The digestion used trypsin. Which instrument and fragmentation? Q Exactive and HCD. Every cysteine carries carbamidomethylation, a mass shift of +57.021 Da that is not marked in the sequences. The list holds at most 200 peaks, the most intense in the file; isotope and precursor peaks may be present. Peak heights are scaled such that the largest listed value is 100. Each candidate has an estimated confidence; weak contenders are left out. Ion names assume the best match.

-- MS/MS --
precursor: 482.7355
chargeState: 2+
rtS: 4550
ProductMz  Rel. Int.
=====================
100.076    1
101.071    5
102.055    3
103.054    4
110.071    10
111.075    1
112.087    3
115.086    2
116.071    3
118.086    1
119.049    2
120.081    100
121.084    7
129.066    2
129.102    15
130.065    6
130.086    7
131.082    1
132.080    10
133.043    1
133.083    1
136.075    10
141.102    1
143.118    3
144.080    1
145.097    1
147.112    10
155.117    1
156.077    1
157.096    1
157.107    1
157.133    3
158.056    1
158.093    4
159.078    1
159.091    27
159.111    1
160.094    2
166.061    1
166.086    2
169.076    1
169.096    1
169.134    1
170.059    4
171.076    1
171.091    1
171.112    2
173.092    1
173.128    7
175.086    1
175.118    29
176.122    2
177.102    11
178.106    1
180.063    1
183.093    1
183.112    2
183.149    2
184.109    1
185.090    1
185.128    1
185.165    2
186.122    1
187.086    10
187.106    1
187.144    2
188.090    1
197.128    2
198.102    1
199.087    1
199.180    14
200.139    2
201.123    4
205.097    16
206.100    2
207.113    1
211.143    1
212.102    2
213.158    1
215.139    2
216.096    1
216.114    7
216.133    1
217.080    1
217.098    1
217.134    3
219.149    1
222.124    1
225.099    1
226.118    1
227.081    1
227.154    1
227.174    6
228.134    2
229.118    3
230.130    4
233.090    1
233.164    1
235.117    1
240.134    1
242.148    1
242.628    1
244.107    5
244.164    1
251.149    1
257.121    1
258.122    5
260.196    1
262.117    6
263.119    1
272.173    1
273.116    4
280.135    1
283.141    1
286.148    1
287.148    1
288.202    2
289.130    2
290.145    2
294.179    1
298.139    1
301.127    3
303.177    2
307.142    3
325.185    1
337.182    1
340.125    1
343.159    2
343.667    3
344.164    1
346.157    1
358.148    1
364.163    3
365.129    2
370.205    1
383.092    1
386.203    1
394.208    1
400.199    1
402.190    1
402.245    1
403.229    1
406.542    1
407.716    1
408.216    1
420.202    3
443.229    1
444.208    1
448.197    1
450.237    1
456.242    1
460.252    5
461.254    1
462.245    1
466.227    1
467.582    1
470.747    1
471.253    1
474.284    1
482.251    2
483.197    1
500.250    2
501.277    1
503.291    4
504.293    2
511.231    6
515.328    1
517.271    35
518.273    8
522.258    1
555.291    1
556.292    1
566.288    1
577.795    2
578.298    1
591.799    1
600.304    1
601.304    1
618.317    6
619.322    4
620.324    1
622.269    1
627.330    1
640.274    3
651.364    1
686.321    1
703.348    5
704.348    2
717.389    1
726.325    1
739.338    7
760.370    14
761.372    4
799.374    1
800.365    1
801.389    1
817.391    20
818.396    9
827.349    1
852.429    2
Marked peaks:
175.118,y1
290.145,y2
403.229,y3
460.252,y4
517.271,y5
703.348,y6
760.370,y7
817.391,y8
205.097,b2
262.117,b3
448.197,b4
157.107,y1-H2O
158.093,y1-NH3
273.116,y2-NH3
386.203,y3-NH3
500.250,y5-NH3
686.321,y6-NH3
343.667,y6-NH3 2+
799.374,y8-H2O
800.365,y8-NH3
400.199,y8-H2O 2+
187.086,b2-H2O
244.107,b3-H2O
177.102,a2
420.202,a4
143.118,internal GL-CO
171.112,internal GL
201.123,internal LD-CO
228.134,internal GGL
229.118,internal LD
301.127,internal GGW
343.159,internal GGLD
358.148,internal GGWG
112.087,imm R-NH3
120.081,imm F
159.091,imm W
121.084,imm F M+1
160.094,imm W M+1
176.122,y1 M+1
178.106,a2 M+1
188.090,b2-H2O M+1
206.100,b2 M+1
263.119,b3 M+1
461.254,y4 M+1
518.273,y5 M+1
704.348,y6 M+1
761.372,y7 M+1
818.396,y8 M+1
Leading candidate: FGGWGGLDR, very high
PTMs: none
Formula: C44H61N13O12
Precursor mass error: +0.2 ppm
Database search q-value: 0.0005
Observed mass: 963.456 Da